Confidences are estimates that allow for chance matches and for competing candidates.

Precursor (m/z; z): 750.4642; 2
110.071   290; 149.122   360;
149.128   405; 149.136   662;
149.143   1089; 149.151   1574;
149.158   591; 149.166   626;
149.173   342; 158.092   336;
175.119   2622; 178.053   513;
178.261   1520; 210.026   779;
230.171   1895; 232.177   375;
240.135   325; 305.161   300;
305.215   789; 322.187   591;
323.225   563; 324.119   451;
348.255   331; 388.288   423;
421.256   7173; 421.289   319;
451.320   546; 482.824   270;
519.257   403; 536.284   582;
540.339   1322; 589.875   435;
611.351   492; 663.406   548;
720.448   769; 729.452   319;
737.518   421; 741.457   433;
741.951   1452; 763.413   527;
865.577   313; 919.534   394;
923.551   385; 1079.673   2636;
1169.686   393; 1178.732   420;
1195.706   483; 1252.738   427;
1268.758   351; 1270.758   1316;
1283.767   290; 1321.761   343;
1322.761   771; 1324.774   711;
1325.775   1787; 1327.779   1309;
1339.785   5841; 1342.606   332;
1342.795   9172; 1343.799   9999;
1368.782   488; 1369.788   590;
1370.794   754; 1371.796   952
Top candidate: (+304.21)-K(+304.21)QVDVFR, 98%
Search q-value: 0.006 | Source protein: Proteasome activator complex subunit 2 (Psme2, P97372) | Location: 15-21 | Residues the ladder does not order: none
Matched peaks:
158.092 y1-17
175.119 y1
305.161 y2-17
305.215 tag ion
322.187 y2
421.256 y3
519.257 y4-17
536.284 y4
540.339 b4^2
589.875 b5^2
663.406 b6^2
737.518 b1
741.457 parent-18^2
741.951 parent-17^2
763.413 y6
865.577 b2
1079.673 b4
1178.732 b5

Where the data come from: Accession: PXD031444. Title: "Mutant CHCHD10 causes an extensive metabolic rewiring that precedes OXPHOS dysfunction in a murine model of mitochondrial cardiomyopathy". The biological material was derived from Mus musculus. The sample: material: heart. Proteins were proteolysed with trypsin. Fragmentation: HCD; instrument: Orbitrap Fusion Lumos.